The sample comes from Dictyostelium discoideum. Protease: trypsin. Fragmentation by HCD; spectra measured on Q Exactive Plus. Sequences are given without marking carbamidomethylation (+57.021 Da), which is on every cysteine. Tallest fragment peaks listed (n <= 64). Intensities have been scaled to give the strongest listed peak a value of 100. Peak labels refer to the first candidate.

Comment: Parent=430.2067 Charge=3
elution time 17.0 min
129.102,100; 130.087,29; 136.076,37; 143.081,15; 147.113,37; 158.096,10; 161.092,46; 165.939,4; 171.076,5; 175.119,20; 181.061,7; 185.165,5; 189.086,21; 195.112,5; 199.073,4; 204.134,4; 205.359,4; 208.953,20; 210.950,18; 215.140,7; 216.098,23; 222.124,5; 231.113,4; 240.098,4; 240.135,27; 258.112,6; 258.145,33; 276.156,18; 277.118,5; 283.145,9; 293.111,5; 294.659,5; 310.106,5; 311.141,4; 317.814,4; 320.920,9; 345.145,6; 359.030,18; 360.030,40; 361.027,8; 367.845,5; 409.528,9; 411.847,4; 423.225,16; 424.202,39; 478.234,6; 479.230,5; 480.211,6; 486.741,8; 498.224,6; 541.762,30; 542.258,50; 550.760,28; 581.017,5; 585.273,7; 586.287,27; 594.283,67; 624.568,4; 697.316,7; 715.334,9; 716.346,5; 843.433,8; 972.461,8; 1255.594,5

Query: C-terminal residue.
Lysine (K)

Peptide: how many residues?
Its length is 10 residues.

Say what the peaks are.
{"y1 +K": 147.113, "y2 +E": 276.156, "y3 +F": 423.225, "y4 +Y": 586.287, "y5 +E": 715.334, "y6 +K": 843.433, "y7 +E": 972.461, "y7++": 486.741, "y8++ +Q": 550.760, "y9++ +S": 594.283, "b2 +TS": 189.086, "y1-H2O": 129.102, "y1-NH3": 130.087, "y2-H2O": 258.145, "y5-H2O": 697.316, "y8-H2O++": 541.762, "y8-NH3++": 542.258, "y9-H2O++": 585.273, "b2-H2O": 171.076, "b8-H2O++": 498.224, "a2": 161.092, "parent-H2O+++": 424.202, "internal SQ": 216.098, "internal FE": 277.118, "internal YF-CO": 283.145, "internal EY": 293.111, "internal YF": 311.141, "imm. Y": 136.076}

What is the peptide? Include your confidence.
#1 TSQEKEYFEK (99%)

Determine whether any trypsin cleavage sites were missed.
Total missed: 1 (after K5).

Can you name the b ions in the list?
b2.